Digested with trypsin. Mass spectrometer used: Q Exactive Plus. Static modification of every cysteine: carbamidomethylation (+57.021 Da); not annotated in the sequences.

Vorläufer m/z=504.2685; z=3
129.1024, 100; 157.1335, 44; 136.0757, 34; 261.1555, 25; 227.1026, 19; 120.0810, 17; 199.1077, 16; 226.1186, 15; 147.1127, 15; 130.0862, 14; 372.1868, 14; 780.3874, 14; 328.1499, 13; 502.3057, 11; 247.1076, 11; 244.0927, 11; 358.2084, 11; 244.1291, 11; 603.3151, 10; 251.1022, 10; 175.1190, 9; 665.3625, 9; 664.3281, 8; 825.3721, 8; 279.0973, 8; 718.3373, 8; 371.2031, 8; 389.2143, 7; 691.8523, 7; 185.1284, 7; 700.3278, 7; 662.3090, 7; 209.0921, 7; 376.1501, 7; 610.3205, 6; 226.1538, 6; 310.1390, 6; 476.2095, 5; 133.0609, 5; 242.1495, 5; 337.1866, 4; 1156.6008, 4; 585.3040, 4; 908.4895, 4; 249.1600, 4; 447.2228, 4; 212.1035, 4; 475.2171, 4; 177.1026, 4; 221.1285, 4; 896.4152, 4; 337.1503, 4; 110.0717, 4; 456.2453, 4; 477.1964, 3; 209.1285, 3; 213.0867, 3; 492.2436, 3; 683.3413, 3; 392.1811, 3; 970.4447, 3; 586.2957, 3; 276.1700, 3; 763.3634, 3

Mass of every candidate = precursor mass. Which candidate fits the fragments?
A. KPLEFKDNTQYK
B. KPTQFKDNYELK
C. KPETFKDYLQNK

C, i.e. KPETFKDYLQNK.

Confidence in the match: 99%
Peak identities: 120.0810 is imm F, 129.1024 is y1-H2O, 130.0862 is y1-NH3, 136.0757 is imm Y, 147.1127 is y1, 209.1285 is b2-NH3, 226.1538 is b2, 244.1291 is y2-NH3, 261.1555 is y2, 310.1390 is internal PET-H2O, 328.1499 is internal PET, 337.1866 is b3-H2O, 371.2031 is y3-H2O, 372.1868 is y3-NH3, 389.2143 is y3, 392.1811 is internal DYL, 456.2453 is b4, 475.2171 is internal PETF, 492.2436 is internal TFKD, 585.3040 is b5-H2O, 603.3151 is b5, 665.3625 is y5, 683.3413 is y11-NH3^2, 691.8523 is y11^2, 718.3373 is internal PETFKD, 763.3634 is y6-NH3, 780.3874 is y6, 908.4895 is y7, 1156.6008 is y9